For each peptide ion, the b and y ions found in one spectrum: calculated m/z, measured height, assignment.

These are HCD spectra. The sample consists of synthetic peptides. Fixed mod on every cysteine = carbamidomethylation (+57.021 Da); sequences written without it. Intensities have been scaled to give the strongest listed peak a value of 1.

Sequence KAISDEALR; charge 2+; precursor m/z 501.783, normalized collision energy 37
175.119(0.28) [y1],
200.139(0.12) [b2],
288.203(0.03) [y2],
313.223(0.07) [b3],
359.240(0.18) [y3],
400.255(0.01) [b4],
488.283(0.49) [y4],
515.282(0.02) [b5],
603.310(0.16) [y5],
690.342(0.87) [y6],
715.362(0.02) [b7],
803.426(0.90) [y7],
874.463(1.00) [y8]

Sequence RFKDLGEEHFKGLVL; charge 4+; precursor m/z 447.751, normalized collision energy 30
132.102(1.00) [y1],
231.170(0.11) [y2],
274.153(0.19) [b4^2+],
304.177(0.10) [b2],
330.695(0.08) [b5^2+],
371.521(0.05) [b9^3+],
423.727(0.06) [b7^2+],
432.272(0.12) [b3],
463.242(0.05) [b11^3+],
482.249(0.21) [b12^3+],
488.248(0.08) [b8^2+],
519.944(0.37) [b13^3+],
547.299(0.26) [b4],
552.967(0.10) [b14^3+],
556.778(0.30) [b9^2+],
564.806(0.06) [y10^2+],
621.348(0.04) [y11^2+],
630.312(0.20) [b10^2+],
694.359(0.17) [b11^2+],
722.870(0.25) [b12^2+],
779.412(0.22) [b13^2+],
846.447(0.05) [b7],
975.489(0.05) [b8]

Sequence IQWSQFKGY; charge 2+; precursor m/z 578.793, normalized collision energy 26
182.081(0.03) [y1],
239.103(0.05) [y2],
242.150(0.56) [b2],
367.198(0.07) [y3],
428.229(0.06) [b3],
458.222(0.02) [y7^2+],
488.256(0.02) [b8^2+],
514.266(0.08) [y4],
515.261(0.02) [b4],
522.251(0.10) [y8^2+],
642.325(0.05) [y5],
643.320(0.03) [b5],
729.357(0.23) [y6],
790.388(0.03) [b6],
915.436(1.00) [y7],
918.483(0.02) [b7],
975.505(0.02) [b8],
1043.495(0.06) [y8]

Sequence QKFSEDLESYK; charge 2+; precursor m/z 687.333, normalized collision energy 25
147.113(0.12) [y1],
257.161(0.05) [b2],
310.176(0.07) [y2],
397.208(0.24) [y3],
404.229(0.15) [b3],
491.261(0.01) [b4],
526.251(0.09) [y4],
559.256(0.02) [y9^2+],
623.304(0.17) [y10^2+],
639.335(0.19) [y5],
735.331(0.03) [b6],
754.362(0.17) [y6],
883.404(0.15) [y7],
970.436(0.47) [y8],
977.457(0.03) [b8],
1064.490(0.01) [b9],
1117.505(1.00) [y9],
1227.553(0.02) [b10],
1245.600(0.02) [y10]

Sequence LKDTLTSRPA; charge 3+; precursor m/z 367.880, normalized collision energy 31
187.108(0.16) [y2],
242.186(0.05) [b2],
266.148(0.04) [y5^2+],
343.209(0.07) [y3],
357.213(0.06) [b3],
430.241(0.73) [y4],
458.261(0.16) [b4],
494.775(0.02) [y9^2+],
531.289(1.00) [y5],
571.345(0.03) [b5],
644.373(0.02) [y6],
745.420(0.02) [y7],
860.447(0.01) [y8]

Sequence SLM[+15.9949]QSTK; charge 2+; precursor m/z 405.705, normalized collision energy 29
147.113(0.14) [y1],
201.123(0.23) [b2],
248.160(0.08) [y2],
305.647(0.04) [y5^2+],
335.193(0.18) [y3],
348.159(0.03) [b3],
362.189(0.15) [y6^2+],
463.251(0.16) [y4],
610.286(1.00) [y5],
723.371(0.04) [y6]

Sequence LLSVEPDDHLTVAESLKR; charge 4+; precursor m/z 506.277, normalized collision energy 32
175.119(0.09) [y1],
227.175(0.20) [b2],
252.169(0.03) [y4^2+],
303.214(0.03) [y2],
314.207(0.03) [b3],
316.690(0.02) [y5^2+],
352.208(0.04) [y6^2+],
385.228(0.01) [y10^3+],
401.743(0.02) [y7^2+],
416.298(0.02) [y3],
423.570(0.03) [y11^3+],
452.267(0.02) [y8^2+],
461.912(0.01) [y12^3+],
494.263(0.24) [y13^3+],
503.330(0.12) [y4],
508.809(0.03) [y9^2+],
577.338(0.11) [y10^2+],
599.311(0.01) [y16^3+],
632.373(0.10) [y5],
634.852(0.09) [y11^2+],
692.365(0.07) [y12^2+],
703.410(0.19) [y6],
740.891(1.00) [y13^2+],
802.478(0.15) [y7],
805.413(0.22) [y14^2+],
854.947(0.04) [y15^2+],
860.444(0.01) [b16^2+],
898.463(0.05) [y16^2+],
903.526(0.19) [y8],
1016.610(0.08) [y9],
1153.669(0.02) [y10]

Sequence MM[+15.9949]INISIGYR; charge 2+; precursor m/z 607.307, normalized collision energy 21
175.119(0.08) [y1],
279.083(0.72) [b2],
338.182(0.06) [y2],
392.167(0.23) [b3],
395.204(0.64) [y3],
506.210(0.18) [b4],
508.288(0.26) [y4],
541.787(0.25) [y9^2+],
595.320(0.64) [y5],
619.294(0.29) [b5],
706.326(0.07) [b6],
708.404(0.19) [y6],
819.410(0.18) [b7],
822.447(0.44) [y7],
935.531(1.00) [y8],
1039.495(0.04) [b9],
1082.566(0.07) [y9]

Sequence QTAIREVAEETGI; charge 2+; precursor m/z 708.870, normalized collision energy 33
132.102(0.37) [y1],
189.123(0.77) [y2],
230.114(0.20) [b2],
290.171(0.53) [y3],
301.151(0.06) [b3],
399.727(0.04) [b7^2+],
414.235(0.03) [b4],
419.214(0.04) [y4],
435.246(0.04) [b8^2+],
499.767(0.12) [b9^2+],
564.288(0.07) [b10^2+],
570.336(0.05) [b5],
614.812(0.03) [b11^2+],
643.323(0.04) [b12^2+],
699.378(0.13) [b6],
798.447(0.31) [b7],
869.484(0.43) [b8],
998.527(0.74) [b9],
1003.505(0.10) [y9],
1116.589(0.08) [y10],
1127.569(1.00) [b10],
1187.627(0.24) [y11],
1228.617(0.18) [b11],
1285.638(0.23) [b12],
1288.674(0.05) [y12]

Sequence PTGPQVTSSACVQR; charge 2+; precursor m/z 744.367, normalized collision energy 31
175.119(0.06) [y1],
199.108(0.06) [b2],
256.129(0.05) [b3],
303.178(0.04) [y2],
402.246(0.03) [y3],
481.241(0.09) [b5],
562.277(0.07) [y4],
580.309(0.12) [b6],
616.806(0.21) [y11^2+],
633.314(0.07) [y5],
645.317(0.09) [y12^2+],
681.357(0.02) [b7],
695.841(0.05) [y13^2+],
720.346(0.14) [y6],
807.378(0.36) [y7],
908.425(1.00) [y8],
1007.494(0.37) [y9],
1135.552(0.09) [y10],
1232.605(0.10) [y11],
1289.627(0.20) [y12],
1390.674(0.05) [y13]

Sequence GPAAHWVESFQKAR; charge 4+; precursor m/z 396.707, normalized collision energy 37
155.081(0.23) [b2],
175.119(0.70) [y1],
187.629(0.01) [y3^2+],
226.119(0.02) [b3],
246.156(0.70) [y2],
297.156(0.05) [b4],
325.193(0.05) [y5^2+],
368.709(0.13) [y6^2+],
374.251(1.00) [y3],
429.891(0.11) [y10^3+],
433.230(0.08) [y7^2+],
434.215(0.05) [b5],
482.764(0.06) [y8^2+],
502.310(0.77) [y4],
575.804(0.07) [y9^2+],
620.294(0.03) [b6],
644.333(0.03) [y10^2+],
649.378(0.32) [y5],
736.410(0.55) [y6],
865.453(0.52) [y7],
964.521(0.22) [y8],
1150.600(0.07) [y9]